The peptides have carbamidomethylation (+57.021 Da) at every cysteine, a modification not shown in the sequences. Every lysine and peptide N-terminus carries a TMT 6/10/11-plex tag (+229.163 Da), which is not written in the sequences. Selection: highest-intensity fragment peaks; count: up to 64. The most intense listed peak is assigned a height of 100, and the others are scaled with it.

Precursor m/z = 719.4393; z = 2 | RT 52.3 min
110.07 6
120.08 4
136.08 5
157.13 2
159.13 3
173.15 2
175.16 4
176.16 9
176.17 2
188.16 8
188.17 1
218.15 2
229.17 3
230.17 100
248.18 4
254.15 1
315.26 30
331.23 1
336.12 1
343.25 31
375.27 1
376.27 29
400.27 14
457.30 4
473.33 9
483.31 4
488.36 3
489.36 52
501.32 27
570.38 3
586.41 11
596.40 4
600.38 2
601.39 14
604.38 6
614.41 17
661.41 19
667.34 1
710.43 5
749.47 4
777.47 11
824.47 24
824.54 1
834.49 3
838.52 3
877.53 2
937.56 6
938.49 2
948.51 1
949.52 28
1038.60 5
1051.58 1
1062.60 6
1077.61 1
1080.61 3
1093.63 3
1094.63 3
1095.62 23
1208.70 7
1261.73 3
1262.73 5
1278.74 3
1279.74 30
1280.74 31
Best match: IGTIYGDLK
P(correct): 0.99
Lower-ranked matches: nothing close
Modifications: only the fixed ones | Molecular formula: C61[13C]8H114N12[15N]2O18 | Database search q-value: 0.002 | Source protein: Alanine--tRNA ligase, cytoplasmic (AARS1, P49588) | Taxon: Homo sapiens | Peptide ends: one end was not made by the enzyme | Stretches of unproven order: none
Fragment assignments: 136.08 (imm. Y) | 230.17 (tag ion) | 315.26 (a1) | 336.12 (int. YGD) | 343.25 (b1) | 376.27 (y1) | 400.27 (b2) | 473.33 (a3) | 483.31 (b3-H2O) | 489.36 (y2) | 501.32 (b3) | 586.41 (a4) | 596.40 (b4-H2O) | 604.38 (y3) | 614.41 (b4) | 661.41 (y4) | 710.43 (precursor-H2O²⁺) | 749.47 (a5) | 777.47 (b5) | 824.47 (y5) | 834.49 (b6) | 937.56 (y6) | 949.52 (b7) | 1038.60 (y7) | 1062.60 (b8) | 1077.61 (y8-H2O) | 1095.62 (y8)

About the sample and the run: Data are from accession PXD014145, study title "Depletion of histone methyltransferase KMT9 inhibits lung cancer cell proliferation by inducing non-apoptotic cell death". The sample was obtained from Homo sapiens. Cells lysed in RapiGest/HEPES, reduced (DTT), alkylated (iodoacetamide), two-step trypsin digestion, iST desalting, TMT-10plex labelling, high-pH reversed-phase fractionation; nanoLC C18 on Q Exactive Plus, DDA top-10. Sample conditions: strain: A549; material: cells; time: 3 days after transfection; medium: DMEM with 10% fetal calf serum; mixed conditions: siControl and siKMT9alpha knock-down, 4 replicates each. Enzyme: trypsin. Ions fragmented via HCD.